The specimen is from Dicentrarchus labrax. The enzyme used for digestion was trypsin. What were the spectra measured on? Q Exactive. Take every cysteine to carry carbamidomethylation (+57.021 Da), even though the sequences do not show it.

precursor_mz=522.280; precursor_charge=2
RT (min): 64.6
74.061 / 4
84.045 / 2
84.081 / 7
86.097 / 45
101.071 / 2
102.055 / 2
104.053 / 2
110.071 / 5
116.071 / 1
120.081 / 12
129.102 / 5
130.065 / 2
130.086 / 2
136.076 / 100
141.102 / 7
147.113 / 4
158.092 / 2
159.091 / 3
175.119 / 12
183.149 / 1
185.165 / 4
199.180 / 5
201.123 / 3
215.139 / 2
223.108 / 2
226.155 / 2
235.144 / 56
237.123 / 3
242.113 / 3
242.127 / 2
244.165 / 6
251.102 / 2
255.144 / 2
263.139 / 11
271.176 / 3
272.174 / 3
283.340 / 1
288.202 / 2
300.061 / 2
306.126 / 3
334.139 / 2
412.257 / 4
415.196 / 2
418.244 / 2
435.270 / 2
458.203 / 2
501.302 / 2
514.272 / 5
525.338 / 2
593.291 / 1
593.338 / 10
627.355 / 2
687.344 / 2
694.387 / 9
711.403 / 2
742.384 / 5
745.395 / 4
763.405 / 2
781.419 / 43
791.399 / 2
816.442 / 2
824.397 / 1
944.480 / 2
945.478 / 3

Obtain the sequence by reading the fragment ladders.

The precursor ion (m/z 522.280, charge 2+) has a neutral mass of 1042.545 Da.

y fragments, read from the C-terminus, starting with one water and one proton (19.018):
y1 175.119: +156.101 = R
y2 288.202: +113.083 = L/I
y3 435.270: +147.068 = F
y5 593.338: +158.068 = a gap consistent with A + S, or G + T
y6 694.387: +101.049 = T
y7 781.419: +87.032 = S
y8 944.480: +163.061 = Y
Final y -> MH+: 99.07 = V

That gives VYST(158.068 Da)FLR; these steps do not settle the rest. Mass does not tell L from I, so L stands for either.

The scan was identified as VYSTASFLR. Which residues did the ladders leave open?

158.068 Da is AS, whose residues add up to 158.069.
Total: 1042.545 Da calculated, 1042.545 Da from the precursor.

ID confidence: secure, 99%
Peaks accounted for:
74.061  immonium T
86.097  immonium L/I
120.081  immonium F
136.076  immonium Y
158.092  y1-NH3
175.119  y1
223.108  int. YS-CO
235.144  a2
251.102  int. YS
263.139  b2
271.176  y2-NH3
288.202  y2
418.244  y3-NH3
435.270  y3
593.338  y5
694.387  y6
763.405  y7-H2O
781.419  y7
944.480  y8
945.478  y8+i